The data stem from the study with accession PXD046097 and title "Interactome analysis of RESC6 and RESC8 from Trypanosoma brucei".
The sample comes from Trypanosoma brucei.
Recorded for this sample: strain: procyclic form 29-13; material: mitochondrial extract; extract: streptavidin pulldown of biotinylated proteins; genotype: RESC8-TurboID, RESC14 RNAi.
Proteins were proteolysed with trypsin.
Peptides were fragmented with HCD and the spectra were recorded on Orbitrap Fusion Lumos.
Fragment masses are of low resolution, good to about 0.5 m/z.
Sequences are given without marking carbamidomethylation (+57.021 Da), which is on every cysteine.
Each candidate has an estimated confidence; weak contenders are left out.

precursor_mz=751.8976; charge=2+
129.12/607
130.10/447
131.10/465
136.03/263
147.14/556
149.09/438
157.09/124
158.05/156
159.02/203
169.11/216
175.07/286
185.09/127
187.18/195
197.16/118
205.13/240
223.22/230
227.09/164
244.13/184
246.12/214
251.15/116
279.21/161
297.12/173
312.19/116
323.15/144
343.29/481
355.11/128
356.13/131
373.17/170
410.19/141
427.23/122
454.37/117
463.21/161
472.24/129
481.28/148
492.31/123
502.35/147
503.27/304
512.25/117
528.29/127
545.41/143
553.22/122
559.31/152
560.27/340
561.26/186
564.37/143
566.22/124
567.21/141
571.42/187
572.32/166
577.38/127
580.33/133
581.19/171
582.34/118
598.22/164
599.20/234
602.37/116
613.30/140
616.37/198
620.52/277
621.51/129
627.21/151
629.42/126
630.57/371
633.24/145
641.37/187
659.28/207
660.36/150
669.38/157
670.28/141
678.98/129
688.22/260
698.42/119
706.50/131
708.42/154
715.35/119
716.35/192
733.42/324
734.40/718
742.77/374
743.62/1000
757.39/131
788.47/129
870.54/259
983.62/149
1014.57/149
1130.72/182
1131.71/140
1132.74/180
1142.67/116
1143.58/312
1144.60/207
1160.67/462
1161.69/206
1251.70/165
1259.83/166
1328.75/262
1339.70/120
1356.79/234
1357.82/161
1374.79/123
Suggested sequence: QDEFLLREEPVK
Probability correct: 99%
Alternatives: none found
Elemental formula: C67H107N17O22
Calculated mass: 1501.7777 Da
Error: +2.0 ppm
Backbone bonds with an ion: 10 of 11
Protein: ATP synthase subunit delta, mitochondrial (Tb427.06.4990, P0DPG2)
Residues: 57-68
Protein's organism: Trypanosoma brucei
Annotated peaks:
147.14,y1
246.12,y2
343.29,y3
472.24,y4
757.39,y6
870.54,y7
983.62,y8
1130.72,y9
1259.83,y10
630.57,y10^2+
1374.79,y11
244.13,b2
373.17,b3
633.24,b5
1160.67,b9
129.12,y1-H2O
227.09,b2-NH3
355.11,b3-H2O
356.13,b3-NH3
503.27,b4-NH3
616.37,b5-NH3
1014.57,b8-NH3
1142.67,b9-H2O
1143.58,b9-NH3
1339.70,b11-NH3
492.31,y8^2+ or a4
1356.79,b11 or y11-H2O
742.77,prec-H2O^2+
1131.71,y9 M+1
1144.60,b9-NH3 M+1
1161.69,b9 M+1